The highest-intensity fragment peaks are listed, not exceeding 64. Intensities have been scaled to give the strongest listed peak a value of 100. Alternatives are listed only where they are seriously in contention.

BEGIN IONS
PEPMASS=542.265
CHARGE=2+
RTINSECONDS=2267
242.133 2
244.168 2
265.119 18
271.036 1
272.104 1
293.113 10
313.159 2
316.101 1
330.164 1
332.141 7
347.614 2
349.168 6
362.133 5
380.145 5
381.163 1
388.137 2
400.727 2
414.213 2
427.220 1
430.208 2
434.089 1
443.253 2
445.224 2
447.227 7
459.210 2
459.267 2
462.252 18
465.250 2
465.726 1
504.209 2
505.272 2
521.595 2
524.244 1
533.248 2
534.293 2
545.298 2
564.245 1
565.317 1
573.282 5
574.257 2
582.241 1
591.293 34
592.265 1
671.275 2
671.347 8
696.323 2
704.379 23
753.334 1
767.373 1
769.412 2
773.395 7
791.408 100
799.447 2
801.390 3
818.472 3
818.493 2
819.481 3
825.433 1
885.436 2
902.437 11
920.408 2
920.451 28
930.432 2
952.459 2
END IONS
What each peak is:
y2 +C(pam)R: 349.168
y3 +L: 462.252
y4 +E: 591.293
y5 +L: 704.379
y6 +S: 791.408
y7 +E: 920.451
b2 +YE: 293.113
b3 +S: 380.145
y2-NH3: 332.141
y3-NH3: 445.224
y4-H2O: 573.282
y6-H2O: 773.395
y7-H2O: 902.437
b3-H2O: 362.133
a2: 265.119
ESL internal: 330.164
SLEL internal: 443.253
ESLE internal: 459.210
Call: YESLELC(pam)R - very strong, 99%
Mods: propionamide on C7 | Chemical formula: C46H74N12O16S | Calculated mass: 1082.5066 Da | Explained intensity: 76% | From protein: Clathrin heavy chain 1 (CLTC, Q00610) | Position in protein: 430-437 | Order not shown by the fragments: C7-R8

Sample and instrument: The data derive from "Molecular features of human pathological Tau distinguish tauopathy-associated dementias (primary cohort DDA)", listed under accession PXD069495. Biological source: Homo sapiens. Recorded for this sample: material: cerebral cortex; clinical group: chronic traumatic encephalopathy; extract: sarkosyl-insoluble fraction. Enzymatic digestion was performed using trypsin. Run on timsTOF Pro.